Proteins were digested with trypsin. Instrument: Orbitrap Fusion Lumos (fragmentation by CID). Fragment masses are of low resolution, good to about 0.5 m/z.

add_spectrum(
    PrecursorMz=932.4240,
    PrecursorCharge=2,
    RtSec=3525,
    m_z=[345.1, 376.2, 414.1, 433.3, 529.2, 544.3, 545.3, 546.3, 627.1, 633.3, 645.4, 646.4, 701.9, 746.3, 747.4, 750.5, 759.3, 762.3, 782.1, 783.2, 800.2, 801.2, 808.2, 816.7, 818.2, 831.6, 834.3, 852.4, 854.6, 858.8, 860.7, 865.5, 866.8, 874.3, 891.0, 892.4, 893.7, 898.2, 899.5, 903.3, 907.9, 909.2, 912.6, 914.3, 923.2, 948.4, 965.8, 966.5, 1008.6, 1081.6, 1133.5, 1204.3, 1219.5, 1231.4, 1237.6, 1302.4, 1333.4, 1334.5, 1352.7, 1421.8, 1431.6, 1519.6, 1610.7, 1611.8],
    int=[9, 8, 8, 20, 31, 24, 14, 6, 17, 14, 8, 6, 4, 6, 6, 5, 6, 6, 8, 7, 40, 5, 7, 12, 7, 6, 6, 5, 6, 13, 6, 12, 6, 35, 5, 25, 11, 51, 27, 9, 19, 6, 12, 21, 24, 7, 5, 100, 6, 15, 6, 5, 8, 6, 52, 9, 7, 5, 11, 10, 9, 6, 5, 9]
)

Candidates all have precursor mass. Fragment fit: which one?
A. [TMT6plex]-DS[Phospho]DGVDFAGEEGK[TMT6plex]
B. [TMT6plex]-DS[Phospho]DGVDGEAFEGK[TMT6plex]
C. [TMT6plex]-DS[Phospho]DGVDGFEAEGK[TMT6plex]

[TMT6plex]-DS[Phospho]DGVDGFEAEGK[TMT6plex], candidate C. Series b and y, matched ions: 13 for A, 14 for B and 17 for C.

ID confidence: near certain
Fragment annotation: y1 376.2, y2 433.3, y4 633.3, y5 762.3, y7 966.5, y8 1081.6, y10 1237.6, y11 1352.7, y12 1519.6, b1 345.1, b3 627.1, b6 898.2, b9 1231.4, b11 1431.6, y3-H2O 544.3, y6-NH3 892.4, y10-H2O 1219.5, y12-H3PO4 1421.8, b2-H3PO4 414.1, b3-H3PO4 529.2, b9-H3PO4 1133.5, b11-H3PO4 1333.4, parent-H2O++ 923.2, b11-H3PO4 13C 1334.5